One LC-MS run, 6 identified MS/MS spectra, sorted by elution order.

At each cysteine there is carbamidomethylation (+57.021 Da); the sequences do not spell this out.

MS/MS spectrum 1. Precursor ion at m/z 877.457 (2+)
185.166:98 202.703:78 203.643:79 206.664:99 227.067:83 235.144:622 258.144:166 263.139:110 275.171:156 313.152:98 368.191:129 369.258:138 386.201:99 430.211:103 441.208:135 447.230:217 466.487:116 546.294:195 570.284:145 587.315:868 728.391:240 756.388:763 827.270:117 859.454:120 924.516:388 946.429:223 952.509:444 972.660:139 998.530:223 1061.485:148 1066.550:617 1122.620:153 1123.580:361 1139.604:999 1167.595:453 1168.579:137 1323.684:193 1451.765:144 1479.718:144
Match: VIREEEPVNTPSQQK
Assignment confidence: very likely, 90%
Modified residues: none
Calculated monoisotopic mass: 1752.9006 Da
Taxon: Leishmania mexicana
Order taken from the database: V1-R3, P7-V8, P11-Q13, Q14-K15
Identified fragments: 185.17 a2, 258.14 y2-NH3, 275.17 y2, 313.15 NTP internal, 369.26 b3, 386.20 y3-NH3, 441.21 PSQQ internal, 570.28 y5-NH3, 587.32 y5, 728.39 a6, 756.39 b6, 924.52 a8, 952.51 b8, 998.53 y9, 1066.55 b9, 1139.60 a10, 1167.60 b10

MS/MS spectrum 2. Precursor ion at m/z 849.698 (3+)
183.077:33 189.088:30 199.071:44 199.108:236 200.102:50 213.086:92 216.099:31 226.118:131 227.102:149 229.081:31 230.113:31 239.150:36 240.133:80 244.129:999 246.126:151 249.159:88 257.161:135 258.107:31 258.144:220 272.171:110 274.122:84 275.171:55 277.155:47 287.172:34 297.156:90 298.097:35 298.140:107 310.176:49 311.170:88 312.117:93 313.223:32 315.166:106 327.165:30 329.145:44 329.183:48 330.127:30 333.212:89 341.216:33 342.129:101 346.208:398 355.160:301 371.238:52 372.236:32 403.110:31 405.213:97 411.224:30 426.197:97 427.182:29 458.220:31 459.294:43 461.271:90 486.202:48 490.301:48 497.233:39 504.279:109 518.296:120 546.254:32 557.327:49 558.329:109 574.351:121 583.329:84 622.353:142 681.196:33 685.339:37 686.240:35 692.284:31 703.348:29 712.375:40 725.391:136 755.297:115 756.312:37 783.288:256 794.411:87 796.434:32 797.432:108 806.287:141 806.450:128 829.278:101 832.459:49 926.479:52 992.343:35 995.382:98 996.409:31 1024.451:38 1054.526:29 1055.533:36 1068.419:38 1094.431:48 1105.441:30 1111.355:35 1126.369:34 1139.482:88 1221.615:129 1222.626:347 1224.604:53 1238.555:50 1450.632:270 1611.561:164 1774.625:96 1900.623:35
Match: TAAAPEQMCHPDVDDDGDYIAQK
Assignment confidence: near certain, 99%
Modified residues: only the fixed ones
Calculated monoisotopic mass: 2546.0690 Da
Taxon: Leishmania mexicana
Order taken from the database: T1-A3, P5-H10, P11-D12, G17-D18, Q22-K23
Identified fragments: 226.12 b3-H2O, 240.13 AAP internal, 244.13 b3, 257.16 y2-H2O, 258.14 y2-NH3, 275.17 y2, 287.17 a4, 297.16 b4-H2O, 298.14 APE internal, 311.17 AAAP internal, 315.17 b4, 329.18 y3-NH3, 330.13 DVD internal, 346.21 y3, 355.16 PEQ internal, 403.11 DDDG internal, 426.20 APEQ internal, 427.18 PDVD internal, 459.29 y4, 486.20 PEQM internal, 622.35 y5, 783.29 PEQMCH internal, 794.41 y7, 1024.45 y9, 1139.48 y10, 1238.56 y11, 1450.63 y13

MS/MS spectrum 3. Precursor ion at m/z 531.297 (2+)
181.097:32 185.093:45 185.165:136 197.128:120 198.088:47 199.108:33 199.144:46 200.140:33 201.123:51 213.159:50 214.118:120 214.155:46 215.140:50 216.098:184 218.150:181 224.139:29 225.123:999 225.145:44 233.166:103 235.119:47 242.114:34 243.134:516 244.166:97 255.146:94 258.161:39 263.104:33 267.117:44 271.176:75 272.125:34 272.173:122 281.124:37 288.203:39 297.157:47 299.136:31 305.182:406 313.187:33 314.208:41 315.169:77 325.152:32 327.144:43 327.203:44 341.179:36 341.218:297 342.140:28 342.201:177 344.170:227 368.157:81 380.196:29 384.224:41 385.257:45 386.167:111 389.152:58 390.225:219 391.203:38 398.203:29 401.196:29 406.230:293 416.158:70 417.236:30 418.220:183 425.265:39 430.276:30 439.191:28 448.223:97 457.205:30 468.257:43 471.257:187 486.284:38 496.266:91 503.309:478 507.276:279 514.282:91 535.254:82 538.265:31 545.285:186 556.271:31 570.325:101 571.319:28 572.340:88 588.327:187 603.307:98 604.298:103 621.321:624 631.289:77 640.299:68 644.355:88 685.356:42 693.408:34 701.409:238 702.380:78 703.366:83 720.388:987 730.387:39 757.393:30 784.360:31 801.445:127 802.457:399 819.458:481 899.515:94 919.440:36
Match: (+42.01)-SIVVNTTSAK
Assignment confidence: near certain, 99%
Modified residues: acetylation on the N-terminus
Calculated monoisotopic mass: 1060.5764 Da
Taxon: Leishmania mexicana
Order taken from the database: S1-I2, A9-K10
Identified fragments: 185.17 IV-CO internal, 198.09 NT-H2O internal, 199.14 VV internal, 200.14 y2-H2O, 201.12 y2-NH3, 213.16 IV internal, 214.12 VN internal, 215.14 a2, 216.10 NT internal, 218.15 y2, 225.12 b2-H2O, 243.13 b2, 297.16 VNT-H2O internal, 305.18 y3, 313.19 VVN internal, 314.21 a3, 315.17 VNT internal, 342.20 b3, 406.23 y4, 507.28 y5, 603.31 y6-H2O, 604.30 y6-NH3, 621.32 y6, 702.38 y7-H2O, 703.37 y7-NH3, 720.39 y7, 801.45 y8-H2O, 819.46 y8

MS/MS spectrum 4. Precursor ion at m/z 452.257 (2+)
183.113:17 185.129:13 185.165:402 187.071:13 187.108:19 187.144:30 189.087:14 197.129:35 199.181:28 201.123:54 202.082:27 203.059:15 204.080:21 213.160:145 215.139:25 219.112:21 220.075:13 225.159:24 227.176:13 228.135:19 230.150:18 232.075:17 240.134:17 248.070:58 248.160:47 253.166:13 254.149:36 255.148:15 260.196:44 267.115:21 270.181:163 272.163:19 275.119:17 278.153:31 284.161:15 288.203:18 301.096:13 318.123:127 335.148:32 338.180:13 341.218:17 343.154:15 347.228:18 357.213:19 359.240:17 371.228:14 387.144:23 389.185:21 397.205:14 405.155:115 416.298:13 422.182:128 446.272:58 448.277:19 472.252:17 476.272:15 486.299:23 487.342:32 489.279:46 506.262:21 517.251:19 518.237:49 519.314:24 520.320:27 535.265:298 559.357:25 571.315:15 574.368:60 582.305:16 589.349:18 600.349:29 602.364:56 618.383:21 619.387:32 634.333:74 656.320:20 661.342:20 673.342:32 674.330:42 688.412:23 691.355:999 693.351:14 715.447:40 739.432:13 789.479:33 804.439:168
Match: VLGVLSCR
Assignment confidence: near certain, 99%
Modified residues: only the fixed ones
Calculated monoisotopic mass: 902.5008 Da
Taxon: Leishmania mexicana
Order taken from the database: C7-R8
Identified fragments: 183.11 LS-H2O internal, 185.17 a2, 201.12 LS internal, 213.16 b2, 220.08 SC-CO internal, 248.07 SC internal, 270.18 b3, 318.12 y2-NH3, 335.15 y2, 357.21 GVLS internal, 405.16 y3-NH3, 422.18 y3, 517.25 y4-H2O, 518.24 y4-NH3, 535.27 y4, 634.33 y5, 673.34 y6-H2O, 674.33 y6-NH3, 691.36 y6, 804.44 y7

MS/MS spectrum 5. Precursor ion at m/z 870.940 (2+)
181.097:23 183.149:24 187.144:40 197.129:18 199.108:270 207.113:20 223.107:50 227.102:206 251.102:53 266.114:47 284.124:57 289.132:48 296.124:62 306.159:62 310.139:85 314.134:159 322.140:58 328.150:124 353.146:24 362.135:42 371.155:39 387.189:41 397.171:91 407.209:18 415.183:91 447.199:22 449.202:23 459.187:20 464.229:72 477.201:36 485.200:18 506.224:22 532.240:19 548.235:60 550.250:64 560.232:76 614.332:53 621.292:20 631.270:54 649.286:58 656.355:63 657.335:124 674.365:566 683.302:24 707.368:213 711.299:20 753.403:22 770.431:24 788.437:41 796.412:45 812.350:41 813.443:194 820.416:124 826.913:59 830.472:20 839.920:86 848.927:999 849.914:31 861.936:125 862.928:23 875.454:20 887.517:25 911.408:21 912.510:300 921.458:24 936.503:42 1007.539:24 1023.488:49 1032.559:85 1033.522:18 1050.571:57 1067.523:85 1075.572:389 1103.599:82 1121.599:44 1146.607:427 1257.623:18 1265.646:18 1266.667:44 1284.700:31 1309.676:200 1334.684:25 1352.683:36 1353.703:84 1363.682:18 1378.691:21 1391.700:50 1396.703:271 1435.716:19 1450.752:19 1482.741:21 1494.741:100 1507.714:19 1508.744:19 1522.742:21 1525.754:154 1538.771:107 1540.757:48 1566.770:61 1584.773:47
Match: TPESYAYVRPIGTMR
Assignment confidence: near certain, 99%
Modified residues: none
Calculated monoisotopic mass: 1739.8665 Da
Taxon: Leishmania mexicana
Order taken from the database: Y5-A6, P10-I11
Identified fragments: 181.10 b2-H2O, 199.11 b2, 223.11 SY-CO internal, 227.10 PE internal, 251.10 SY internal, 289.13 y2-NH3, 296.12 PES-H2O internal, 306.16 y2, 310.14 b3-H2O, 314.13 PES internal, 322.14 SYA internal, 328.15 b3, 387.19 a4, 397.17 b4-H2O, 407.21 y3, 415.18 b4, 447.20 y4-NH3, 464.23 y4, 477.20 PESY internal, 485.20 SYAY internal, 548.24 PESYA internal, 560.23 b5-H2O, 621.29 a6, 631.27 b6-H2O, 649.29 b6, 656.36 y6-H2O, 657.34 y6-NH3, 674.37 y6, 707.37 y12 2+, 711.30 PESYAY internal, 812.35 b7, 813.44 y7-NH3, 820.42 y14 2+, 830.47 y7, 861.94 precursor-H2O 2+, 911.41 b8, 912.51 y8-NH3, 1067.52 b9, 1075.57 y9-NH3, 1146.61 y10-NH3, 1309.68 y11-NH3, 1334.68 b12, 1396.70 y12-NH3, 1435.72 b13, 1525.75 y13-NH3, 1538.77 a14, 1566.77 b14

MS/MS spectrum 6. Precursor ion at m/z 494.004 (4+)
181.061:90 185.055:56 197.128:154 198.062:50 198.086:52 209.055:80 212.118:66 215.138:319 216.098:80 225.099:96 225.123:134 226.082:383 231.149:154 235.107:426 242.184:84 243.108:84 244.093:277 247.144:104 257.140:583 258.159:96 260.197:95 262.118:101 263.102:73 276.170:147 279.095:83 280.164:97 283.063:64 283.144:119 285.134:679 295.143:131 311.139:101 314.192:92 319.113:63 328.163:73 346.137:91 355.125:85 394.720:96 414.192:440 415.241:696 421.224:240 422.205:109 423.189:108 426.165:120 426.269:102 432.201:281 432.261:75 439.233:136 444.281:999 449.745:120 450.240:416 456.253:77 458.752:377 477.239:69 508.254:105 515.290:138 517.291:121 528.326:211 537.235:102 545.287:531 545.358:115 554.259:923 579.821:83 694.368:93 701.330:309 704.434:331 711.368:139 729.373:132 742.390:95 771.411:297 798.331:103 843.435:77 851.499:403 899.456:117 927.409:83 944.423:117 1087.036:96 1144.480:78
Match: KFYDFNEIQNEITRR
Assignment confidence: near certain, 99%
Modified residues: none
Calculated monoisotopic mass: 1971.9803 Da
Taxon: Leishmania mexicana
Order taken from the database: K1-F2, N10-E11, T13-R15
Identified fragments: 258.16 b2-H2O, 276.17 b2, 314.19 y2-NH3, 394.72 y6 2+, 415.24 y3-NH3, 421.22 b3-H2O, 422.21 b3-NH3, 426.17 FYD internal, 432.26 y3, 439.23 b3, 449.75 y7-H2O 2+, 450.24 y7-NH3 2+, 458.75 y7 2+, 515.29 y8 2+, 528.33 y4-NH3, 537.24 b4-NH3, 545.36 y4, 554.26 b4, 579.82 y9 2+, 701.33 b5, 771.41 y6-NH3, 798.33 b6-NH3, 899.46 y7-NH3, 944.42 b7
Probable co-eluting peptide: HFFIPSLK, 2+, precursor 494.78. Ions: 260.20 y2, 285.13 b2, 432.20 b3, 444.28 y4, 545.29 b4, 704.43 y6, 729.37 b6, 851.50 y7

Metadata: Species sampled: Leishmania mexicana MHOM/GT/2001/U1103. Promastigotes extracted with 1% octylglucoside, then 1M NaCl; flagellar skeletons purified by sucrose gradient centrifugation; FASP tryptic digestion; LC-MS/MS on Q Exactive; label-free quantitation (SINQ). Recorded for this sample: strain: MHOM/GT/2001/U1103 Cas9 T7; material: flagellar skeletons (axonemes) of promastigotes; genotype: parental (Cas9 T7); extract: detergent- and salt-insoluble flagellar skeleton fraction. Proteins were proteolysed with trypsin. The peptide ions were fragmented by HCD; the mass spectrometer was Q Exactive.